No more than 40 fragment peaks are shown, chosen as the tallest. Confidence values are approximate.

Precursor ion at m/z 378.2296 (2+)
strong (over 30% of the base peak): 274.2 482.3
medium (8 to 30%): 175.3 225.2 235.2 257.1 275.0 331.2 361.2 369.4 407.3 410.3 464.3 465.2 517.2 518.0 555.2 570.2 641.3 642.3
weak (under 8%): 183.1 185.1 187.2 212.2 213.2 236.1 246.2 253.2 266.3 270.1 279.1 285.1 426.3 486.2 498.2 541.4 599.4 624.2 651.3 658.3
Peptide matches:
1. GKPQAVR (75%)
2. another sequence or form (25%)
Fragment matches:
  274.2 y2
  482.3 b5
  570.2 y5
  465.2 b5-NH3
  175.3 y1
  464.3 b5-H2O
  257.1 y2-NH3
  369.4 prec-H2O++
  266.3 b3-NH3

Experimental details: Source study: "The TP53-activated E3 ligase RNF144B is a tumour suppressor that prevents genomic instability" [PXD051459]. In terms of species, the sample is from Mus musculus. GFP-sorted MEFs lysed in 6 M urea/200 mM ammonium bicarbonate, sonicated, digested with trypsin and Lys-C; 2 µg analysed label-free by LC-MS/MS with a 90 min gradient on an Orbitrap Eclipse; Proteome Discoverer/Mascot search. The sample: material: oncogene-expressing (E1A, HRas G12V) mouse embryonic fibroblasts; genotype: control shRNA (Renilla); medium: DMEM with 10% FBS. Proteins were digested with trypsin. How were the spectra acquired? On Orbitrap Eclipse, using HCD. Expect fragment mass errors of up to 0.5 m/z.